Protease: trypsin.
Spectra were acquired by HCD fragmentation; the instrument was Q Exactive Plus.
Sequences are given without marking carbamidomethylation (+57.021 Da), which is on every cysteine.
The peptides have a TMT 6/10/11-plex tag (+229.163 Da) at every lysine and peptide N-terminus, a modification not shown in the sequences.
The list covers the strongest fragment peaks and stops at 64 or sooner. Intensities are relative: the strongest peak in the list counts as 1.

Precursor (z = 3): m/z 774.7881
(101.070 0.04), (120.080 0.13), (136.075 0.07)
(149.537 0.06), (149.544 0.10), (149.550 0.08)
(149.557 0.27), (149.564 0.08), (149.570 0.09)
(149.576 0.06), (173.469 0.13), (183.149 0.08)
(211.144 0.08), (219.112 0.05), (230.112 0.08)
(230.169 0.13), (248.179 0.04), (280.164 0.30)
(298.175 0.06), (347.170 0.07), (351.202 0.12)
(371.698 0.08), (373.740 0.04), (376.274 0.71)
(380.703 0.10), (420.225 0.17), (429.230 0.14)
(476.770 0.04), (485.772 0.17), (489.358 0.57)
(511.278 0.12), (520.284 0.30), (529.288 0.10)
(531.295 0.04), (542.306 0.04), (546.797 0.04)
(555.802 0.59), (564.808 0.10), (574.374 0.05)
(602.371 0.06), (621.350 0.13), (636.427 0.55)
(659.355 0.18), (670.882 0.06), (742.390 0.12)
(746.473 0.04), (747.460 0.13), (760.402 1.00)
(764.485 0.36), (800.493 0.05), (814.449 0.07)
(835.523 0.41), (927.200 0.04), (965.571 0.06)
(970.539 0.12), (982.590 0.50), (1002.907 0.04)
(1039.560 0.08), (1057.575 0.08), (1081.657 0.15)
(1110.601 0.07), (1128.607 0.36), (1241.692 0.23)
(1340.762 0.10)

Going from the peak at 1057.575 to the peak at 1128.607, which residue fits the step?
The peaks are 71.032 apart, matching alanine (A) with residue mass 71.037.

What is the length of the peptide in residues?
It has 17 residues.

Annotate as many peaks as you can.
376.274 y1 +K | 489.358 y2 +I | 636.427 y3 +F | 764.485 y4 +Q | 835.523 y5 +A | 982.590 y6 +F | 1081.657 y7 +V | 531.295 b3 +TAE | 659.355 b4 +Q | 760.402 b5 +T | 970.539 b7 +PL | 1057.575 b8 +S | 1128.607 b9 +A | 1241.692 b10 +L | 1340.762 b11 +V | 746.473 y4-H2O | 747.460 y4-NH3 | 965.571 y6-NH3 | 742.390 b5-H2O | 1039.560 b8-H2O | 1110.601 b9-H2O | 183.149 int. PL-CO | 211.144 int. PL | 219.112 int. FA | 230.112 int. QT | 280.164 int. PLS-H2O | 298.175 int. PLS | 347.170 int. FAQ | 101.070 immonium Q | 120.080 immonium F | 230.169 tag ion

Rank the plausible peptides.
TAEQTPLSALVFAQFIK 0.99

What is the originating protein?
aldehyde dehydrogenase (NAD(+)) (CTHT_0006570, G0RYG1, Chaetomium thermophilum), residues 283 to 299.

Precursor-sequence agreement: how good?
Taking 774.7873 as the calculated m/z, the error equals +1.0 ppm.